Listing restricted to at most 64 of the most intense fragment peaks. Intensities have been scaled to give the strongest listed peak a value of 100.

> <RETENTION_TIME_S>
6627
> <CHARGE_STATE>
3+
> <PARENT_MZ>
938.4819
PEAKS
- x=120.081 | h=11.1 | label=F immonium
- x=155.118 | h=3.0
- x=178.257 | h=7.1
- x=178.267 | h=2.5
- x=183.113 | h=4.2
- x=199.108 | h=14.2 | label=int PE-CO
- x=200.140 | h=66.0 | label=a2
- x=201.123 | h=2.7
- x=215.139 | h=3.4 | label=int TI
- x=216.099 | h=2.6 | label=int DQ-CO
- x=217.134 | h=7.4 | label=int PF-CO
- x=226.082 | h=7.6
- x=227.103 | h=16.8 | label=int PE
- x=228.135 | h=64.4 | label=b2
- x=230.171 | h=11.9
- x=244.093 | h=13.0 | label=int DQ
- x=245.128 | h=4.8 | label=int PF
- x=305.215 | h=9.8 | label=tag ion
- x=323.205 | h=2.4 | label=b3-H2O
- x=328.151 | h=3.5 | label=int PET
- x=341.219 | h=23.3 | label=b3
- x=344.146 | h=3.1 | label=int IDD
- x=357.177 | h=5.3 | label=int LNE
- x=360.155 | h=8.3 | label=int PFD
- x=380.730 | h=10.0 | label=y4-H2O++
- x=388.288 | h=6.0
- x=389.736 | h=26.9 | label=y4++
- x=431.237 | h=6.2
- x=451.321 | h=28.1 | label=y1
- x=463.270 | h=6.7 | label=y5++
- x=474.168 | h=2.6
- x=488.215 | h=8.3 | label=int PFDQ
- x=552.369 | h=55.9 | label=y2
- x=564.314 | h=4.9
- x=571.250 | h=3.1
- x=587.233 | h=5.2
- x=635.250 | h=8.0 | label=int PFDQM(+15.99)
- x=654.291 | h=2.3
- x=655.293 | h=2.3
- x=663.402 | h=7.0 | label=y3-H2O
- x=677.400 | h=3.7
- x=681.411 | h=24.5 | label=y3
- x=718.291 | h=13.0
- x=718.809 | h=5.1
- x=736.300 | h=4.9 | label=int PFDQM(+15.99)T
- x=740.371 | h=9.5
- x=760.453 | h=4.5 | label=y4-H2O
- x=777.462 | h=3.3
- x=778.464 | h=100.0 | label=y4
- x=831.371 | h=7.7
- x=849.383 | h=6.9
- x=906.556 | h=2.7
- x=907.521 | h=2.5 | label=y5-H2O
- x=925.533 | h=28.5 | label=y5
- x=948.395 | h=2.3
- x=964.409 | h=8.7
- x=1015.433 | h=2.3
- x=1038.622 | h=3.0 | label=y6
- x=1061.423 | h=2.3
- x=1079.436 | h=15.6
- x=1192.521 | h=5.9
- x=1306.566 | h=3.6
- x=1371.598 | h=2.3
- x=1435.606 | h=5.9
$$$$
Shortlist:
#1 NIIPFDQM(+15.99)TIDDLNEIFPETK(+304.21) [more likely than not, 80%]
#2 NIIP(+15.99)FDQMTIDDLNEIFPETK(+304.21) [less likely, 10%]
Source protein: ATP synthase peripheral stalk subunit d, mitochondrial (Atp5pd, Q9DCX2); Protein positions: 124-144; Protein's organism: Mus musculus; Measured neutral mass: 2812.424 Da

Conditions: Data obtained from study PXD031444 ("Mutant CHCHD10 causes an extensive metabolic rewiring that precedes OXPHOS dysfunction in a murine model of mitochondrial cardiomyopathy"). Derived from Mus musculus. Conditions of this sample: material: heart. The proteins were cleaved with trypsin. Measured on Orbitrap Fusion Lumos (HCD).